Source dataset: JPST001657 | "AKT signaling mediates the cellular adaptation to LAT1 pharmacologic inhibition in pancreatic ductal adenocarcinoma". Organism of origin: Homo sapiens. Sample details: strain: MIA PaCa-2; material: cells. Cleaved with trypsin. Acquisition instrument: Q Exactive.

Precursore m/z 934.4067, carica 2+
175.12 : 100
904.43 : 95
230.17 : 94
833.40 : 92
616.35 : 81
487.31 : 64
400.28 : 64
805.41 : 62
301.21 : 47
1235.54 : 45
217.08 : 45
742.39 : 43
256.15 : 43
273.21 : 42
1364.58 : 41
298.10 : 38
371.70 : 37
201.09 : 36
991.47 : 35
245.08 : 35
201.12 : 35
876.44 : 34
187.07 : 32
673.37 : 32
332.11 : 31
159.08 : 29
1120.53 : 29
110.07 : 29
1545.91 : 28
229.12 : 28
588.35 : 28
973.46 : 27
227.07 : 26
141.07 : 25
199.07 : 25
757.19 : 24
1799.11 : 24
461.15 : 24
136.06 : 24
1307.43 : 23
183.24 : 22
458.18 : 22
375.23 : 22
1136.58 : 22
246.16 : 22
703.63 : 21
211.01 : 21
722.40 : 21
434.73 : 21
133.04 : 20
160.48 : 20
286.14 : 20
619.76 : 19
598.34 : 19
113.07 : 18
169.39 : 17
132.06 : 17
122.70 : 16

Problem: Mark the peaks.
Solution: 904.43: b7 | 230.17: cleaved tag | 833.40: b6 | 616.35: b4 | 487.31: b3 | 400.28: b2 | 805.41: a6 | 301.21: b1 | 1235.54: b10 | 273.21: a1 | 1364.58: b11 | 201.09: y2-H2O | 991.47: b8 | 876.44: a7 | 673.37: b5 | 332.11: internal-SED | 1120.53: b9 | 588.35: a4 | 973.46: b8-H2O | 461.15: internal-SEDE | 133.04: immonium C(cam) | 286.14: internal-VEG | 598.34: b4-H2O

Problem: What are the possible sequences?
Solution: (tmt)-AVSEGC(cam)ASEDEVEGEA 0.99

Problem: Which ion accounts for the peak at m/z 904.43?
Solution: What appears at m/z 904.43 is b7, namely the first 7 residues (AVSEGCA), charge 1+.